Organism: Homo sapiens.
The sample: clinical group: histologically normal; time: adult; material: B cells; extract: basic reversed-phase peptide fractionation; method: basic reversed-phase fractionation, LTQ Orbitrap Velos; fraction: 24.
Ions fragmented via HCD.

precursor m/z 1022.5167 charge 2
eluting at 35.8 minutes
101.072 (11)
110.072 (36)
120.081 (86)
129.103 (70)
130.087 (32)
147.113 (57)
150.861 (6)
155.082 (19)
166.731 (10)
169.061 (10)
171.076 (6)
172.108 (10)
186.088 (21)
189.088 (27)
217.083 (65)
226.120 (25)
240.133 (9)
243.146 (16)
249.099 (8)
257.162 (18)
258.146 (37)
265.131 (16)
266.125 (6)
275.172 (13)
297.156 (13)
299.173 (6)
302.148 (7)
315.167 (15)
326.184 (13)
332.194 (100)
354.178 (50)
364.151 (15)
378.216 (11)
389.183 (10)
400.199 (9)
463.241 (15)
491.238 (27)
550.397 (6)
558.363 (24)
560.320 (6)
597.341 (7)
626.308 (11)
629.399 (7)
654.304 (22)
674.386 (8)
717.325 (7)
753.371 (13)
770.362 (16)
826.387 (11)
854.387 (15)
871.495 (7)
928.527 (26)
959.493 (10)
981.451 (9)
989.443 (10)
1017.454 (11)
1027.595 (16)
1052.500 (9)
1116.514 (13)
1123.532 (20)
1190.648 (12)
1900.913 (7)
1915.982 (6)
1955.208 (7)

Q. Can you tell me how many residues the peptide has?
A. It has 20 residues.

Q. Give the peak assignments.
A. 147.113 is y1+, 275.172 is y2+, 332.194 is y3+, 558.363 is y5+, 629.399 is y6+, 871.495 is y9+, 928.527 is y10+, 1027.595 is y11+, 1190.648 is y12+, 217.083 is b2+, 364.151 is b3+, 717.325 is b7+, 854.387 is b8+, 1017.454 is b9+, 1116.514 is b10+, 129.103 is y1-H2O+, 130.087 is y1-NH3+, 257.162 is y2-H2O+, 258.146 is y2-NH3+, 315.167 is y3-NH3+, 189.088 is a2+, 826.387 is a8+, 155.082 is internal PG, 186.088 is internal NA, 226.120 is internal PGA, 266.125 is internal QH, 299.173 is internal IGQ, 354.178 is internal PGAQ, 400.199 is internal HYV, 491.238 is internal PGAQH, 654.304 is internal PGAQHY, 101.072 is immonium Q, 110.072 is immonium H, 120.081 is immonium F

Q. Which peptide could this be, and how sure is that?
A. SEFPGAQHYVGGNAALIGQK (confident)

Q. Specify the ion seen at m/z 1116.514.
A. The signal at m/z 1116.514 is annotated b10+: the first 10 residues (SEFPGAQHYV), charge 1+.

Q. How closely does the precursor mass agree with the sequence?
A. A theoretical m/z of 1022.5160 puts the error at +0.7 ppm.